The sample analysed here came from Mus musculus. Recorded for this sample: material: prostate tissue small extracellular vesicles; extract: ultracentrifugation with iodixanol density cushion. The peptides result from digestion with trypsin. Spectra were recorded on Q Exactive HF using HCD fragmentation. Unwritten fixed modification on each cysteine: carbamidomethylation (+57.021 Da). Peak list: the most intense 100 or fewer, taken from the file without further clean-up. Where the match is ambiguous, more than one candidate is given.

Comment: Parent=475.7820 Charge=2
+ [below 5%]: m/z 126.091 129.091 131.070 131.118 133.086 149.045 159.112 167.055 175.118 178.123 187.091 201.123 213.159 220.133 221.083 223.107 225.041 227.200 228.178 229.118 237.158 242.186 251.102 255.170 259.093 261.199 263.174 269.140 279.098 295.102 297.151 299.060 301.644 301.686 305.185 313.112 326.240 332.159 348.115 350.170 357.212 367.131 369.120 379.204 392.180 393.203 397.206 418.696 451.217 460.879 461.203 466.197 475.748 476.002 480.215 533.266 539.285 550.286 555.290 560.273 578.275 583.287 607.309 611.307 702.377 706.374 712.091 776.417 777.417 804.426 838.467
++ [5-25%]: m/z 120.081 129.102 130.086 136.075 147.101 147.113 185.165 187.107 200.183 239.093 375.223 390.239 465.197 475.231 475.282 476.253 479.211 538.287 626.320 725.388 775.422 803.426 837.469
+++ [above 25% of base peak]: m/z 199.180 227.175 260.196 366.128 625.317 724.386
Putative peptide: LLVSYDLK
Reliability: 99%
Formula: C45H75N9O13
Precursor mass error: +1.1 ppm
Cleavages seen: 7 of 7
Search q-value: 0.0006
Protein match: Mucin-2 (Fcgbpl1, E9PVG8)
Location: 946-953
Taxon: Mus musculus
Termini: one end was not made by the enzyme
Stretches of unproven order: none
Annotation:
ion	m/z
y1-18	129.102
y1-17	130.086
imm(Y)	136.075
y1	147.113
internal VS-28	159.112
internal LV-28	185.165
internal VS	187.107
a2	199.180
a2 13C	200.183
internal DL-28	201.123
internal LV	213.159
internal SY-28	223.107
b2	227.175
b2 13C	228.178
internal DL	229.118
y2-18	242.186
internal SY	251.102
y2	260.196
y2 13C	261.199
internal YD	279.098
b3	326.240
internal VSY-18	332.159
internal SYD-18	348.115
internal VSY	350.170
y3-18	357.212
internal SYD	366.128
internal SYD 13C	367.131
y3	375.223
internal YDL	392.180
internal VSYD	465.197
internal VSYD 13C	466.197
internal SYDL	479.211
internal SYDL 13C	480.215
y4	538.287
y4 13C	539.285
y5-18	607.309
y5	625.317
y5 13C	626.320
y6-18	706.374
y6	724.386
y6 13C	725.388
y7	837.469
y7 13C	838.467